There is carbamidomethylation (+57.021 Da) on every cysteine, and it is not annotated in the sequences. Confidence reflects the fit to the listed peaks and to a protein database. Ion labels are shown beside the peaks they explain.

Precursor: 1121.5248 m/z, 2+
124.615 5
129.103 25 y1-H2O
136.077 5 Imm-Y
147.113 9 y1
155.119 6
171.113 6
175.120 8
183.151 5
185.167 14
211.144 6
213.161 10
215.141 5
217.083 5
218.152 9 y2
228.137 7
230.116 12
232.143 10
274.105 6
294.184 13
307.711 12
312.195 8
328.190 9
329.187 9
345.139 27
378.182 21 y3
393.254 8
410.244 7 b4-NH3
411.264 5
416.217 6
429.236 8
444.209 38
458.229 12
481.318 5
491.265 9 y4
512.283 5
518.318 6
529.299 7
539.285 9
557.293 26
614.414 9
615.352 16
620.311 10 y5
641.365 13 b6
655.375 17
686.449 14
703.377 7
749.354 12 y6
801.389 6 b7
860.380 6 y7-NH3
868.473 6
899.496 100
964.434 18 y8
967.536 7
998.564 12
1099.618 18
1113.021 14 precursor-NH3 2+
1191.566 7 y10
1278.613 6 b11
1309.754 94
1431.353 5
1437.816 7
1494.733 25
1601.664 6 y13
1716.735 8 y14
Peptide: KIANVDCSYNLSQEELCAK - 99%
Modified residues: only the fixed ones; Chemical formula: C93H152N26O34S2; Calculated mass: 2241.0406 Da; Error: -2.5 ppm; Explained intensity: 23%; Backbone bonds with an ion: 11 of 18; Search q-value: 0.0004; Taxon: Marchantia polymorpha; Neutral mass: 2241.035 Da; Order not shown by the fragments: K1-V5, S8-Y9, N10-L11, S12-Q13

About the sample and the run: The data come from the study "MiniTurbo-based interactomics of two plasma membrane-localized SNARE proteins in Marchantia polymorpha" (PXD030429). Sample species: Marchantia polymorpha. The study sets up miniTurbo-based proximity biotin labelling in the liverwort Marchantia polymorpha, using the plasma membrane SNARE proteins MpSYP12A and MpSYP13B as baits. Streptavidin pulldowns are compared with a Myc co-immunoprecipitation approach to identify candidate interactors of each SNARE. The proteins were cleaved with trypsin. MS/MS on Q Exactive, fragmentation by HCD.